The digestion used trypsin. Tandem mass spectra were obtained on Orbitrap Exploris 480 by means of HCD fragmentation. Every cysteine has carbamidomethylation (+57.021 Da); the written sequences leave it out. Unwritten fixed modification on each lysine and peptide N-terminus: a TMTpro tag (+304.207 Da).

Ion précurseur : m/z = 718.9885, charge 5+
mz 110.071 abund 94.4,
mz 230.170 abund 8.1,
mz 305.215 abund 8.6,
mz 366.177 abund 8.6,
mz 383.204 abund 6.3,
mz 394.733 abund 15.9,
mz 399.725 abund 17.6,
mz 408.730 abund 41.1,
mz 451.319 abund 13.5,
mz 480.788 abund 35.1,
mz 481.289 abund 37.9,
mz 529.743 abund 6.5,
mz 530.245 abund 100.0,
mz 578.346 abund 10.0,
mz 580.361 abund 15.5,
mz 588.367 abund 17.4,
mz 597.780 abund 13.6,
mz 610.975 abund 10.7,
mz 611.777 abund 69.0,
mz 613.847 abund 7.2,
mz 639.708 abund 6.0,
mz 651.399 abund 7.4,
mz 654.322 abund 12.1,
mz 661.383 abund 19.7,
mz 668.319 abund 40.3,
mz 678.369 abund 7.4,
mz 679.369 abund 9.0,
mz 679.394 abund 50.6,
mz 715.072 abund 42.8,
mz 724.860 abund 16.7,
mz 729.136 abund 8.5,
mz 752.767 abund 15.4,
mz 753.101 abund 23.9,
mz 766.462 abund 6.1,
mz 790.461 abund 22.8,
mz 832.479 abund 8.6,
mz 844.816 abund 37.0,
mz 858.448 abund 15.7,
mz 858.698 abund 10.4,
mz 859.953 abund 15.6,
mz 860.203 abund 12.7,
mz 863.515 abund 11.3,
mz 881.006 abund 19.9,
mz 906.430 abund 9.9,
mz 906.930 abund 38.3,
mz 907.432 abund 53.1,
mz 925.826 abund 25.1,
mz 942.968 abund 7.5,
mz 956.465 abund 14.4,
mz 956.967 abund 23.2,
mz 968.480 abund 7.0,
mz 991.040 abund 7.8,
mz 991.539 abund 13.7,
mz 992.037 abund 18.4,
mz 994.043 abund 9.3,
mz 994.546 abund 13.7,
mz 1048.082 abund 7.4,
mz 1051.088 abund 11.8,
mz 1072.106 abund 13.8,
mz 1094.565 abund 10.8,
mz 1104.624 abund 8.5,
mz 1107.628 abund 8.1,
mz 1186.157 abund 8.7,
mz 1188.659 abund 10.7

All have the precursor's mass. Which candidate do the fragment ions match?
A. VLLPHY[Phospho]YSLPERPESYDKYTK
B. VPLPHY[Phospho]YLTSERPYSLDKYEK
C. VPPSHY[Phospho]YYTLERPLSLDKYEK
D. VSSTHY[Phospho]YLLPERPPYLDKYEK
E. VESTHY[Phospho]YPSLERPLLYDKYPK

Answer D: VSSTHY[Phospho]YLLPERPPYLDKYEK. Count the b and y ions that match: 1 for A, 5 for B, 4 for C, 20 for D and 2 for E.

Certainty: 95%
Assignments:
530.245,b6²⁺
110.071,imm H
611.777,b7²⁺
679.394,b4
715.072,y12³⁺
408.730,b5²⁺
668.319,b8²⁺
844.816,y15³⁺
925.826,y16³⁺
753.101,y13³⁺ isotope
790.461,y14³⁺
881.006,y9²⁺
661.383,b4-H2O
399.725,b5-H2O²⁺
588.367,y4²⁺
724.860,b9²⁺
580.361,y2
752.767,y13³⁺
1072.106,y12²⁺
451.319,y1
610.975,b12³⁺
578.346,b3
305.215,cleaved tag
832.479,y8²⁺
651.399,a4
383.204,int PER
639.708,y10³⁺